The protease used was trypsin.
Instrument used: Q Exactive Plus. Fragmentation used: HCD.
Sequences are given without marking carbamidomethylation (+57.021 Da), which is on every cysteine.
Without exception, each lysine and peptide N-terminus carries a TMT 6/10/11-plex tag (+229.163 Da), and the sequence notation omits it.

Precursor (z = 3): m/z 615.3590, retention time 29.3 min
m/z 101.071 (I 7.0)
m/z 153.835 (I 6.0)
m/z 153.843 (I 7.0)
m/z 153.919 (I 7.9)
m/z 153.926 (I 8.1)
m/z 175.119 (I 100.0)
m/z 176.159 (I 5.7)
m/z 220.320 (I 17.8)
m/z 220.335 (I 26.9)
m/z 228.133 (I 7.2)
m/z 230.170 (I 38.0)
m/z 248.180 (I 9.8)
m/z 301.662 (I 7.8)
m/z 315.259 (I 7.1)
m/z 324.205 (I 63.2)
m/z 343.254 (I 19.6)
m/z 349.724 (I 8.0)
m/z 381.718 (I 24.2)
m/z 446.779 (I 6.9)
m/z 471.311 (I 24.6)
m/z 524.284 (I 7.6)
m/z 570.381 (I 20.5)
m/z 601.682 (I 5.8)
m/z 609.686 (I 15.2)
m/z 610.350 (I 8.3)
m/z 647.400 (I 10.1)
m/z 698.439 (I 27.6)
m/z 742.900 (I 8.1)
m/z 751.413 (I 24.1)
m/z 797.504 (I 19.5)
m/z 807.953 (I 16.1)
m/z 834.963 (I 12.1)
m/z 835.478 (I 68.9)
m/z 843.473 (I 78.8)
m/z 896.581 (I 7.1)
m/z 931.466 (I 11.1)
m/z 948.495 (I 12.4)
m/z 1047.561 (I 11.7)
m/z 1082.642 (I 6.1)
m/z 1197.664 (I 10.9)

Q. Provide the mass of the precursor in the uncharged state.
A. 1843.055 Da, the result of (m/z minus 1.00728) times 3.

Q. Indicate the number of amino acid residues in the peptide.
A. It contains 12 residues.

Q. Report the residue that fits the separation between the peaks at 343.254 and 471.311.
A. Gap 128.057: glutamine (Q), residue mass 128.059.

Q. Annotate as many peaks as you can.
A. 175.119 = y1 +R | 647.400 = y3 +KD | 324.205 = y3 2+ | 381.718 = y4 2+ +D | 948.495 = y6 +GE | 1047.561 = y7 +V | 524.284 = y7 2+ | 751.413 = y11 2+ | 343.254 = b1 +L | 471.311 = b2 +Q | 570.381 = b3 +V | 698.439 = b4 +Q | 797.504 = b5 +V | 896.581 = b6 +V | 1082.642 = b8 +GE | 1197.664 = b9 +D | 835.478 = b11 2+ +KD | 931.466 = y6-NH3 | 742.900 = y11-NH3 2+ | 315.259 = a1 | 609.686 = precursor-NH3 3+ | 228.133 = internal-QV | 101.071 = imm. Q | 230.170 = whole tag

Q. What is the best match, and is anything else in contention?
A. LQVQVVGEDKDR
Confidence: very strong, 99%

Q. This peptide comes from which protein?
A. UvrABC system protein A (uvrA, A0ABX6NF69), residues 234 to 245.

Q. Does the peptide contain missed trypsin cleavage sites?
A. Missed after K10; count 1.

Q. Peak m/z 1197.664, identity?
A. The peak at m/z 1197.664 is the ion b9, which here means the first 9 residues (LQVQVVGED), charge 1+.

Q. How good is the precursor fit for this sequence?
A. Calculated m/z 615.3596 implies an error of -0.9 ppm.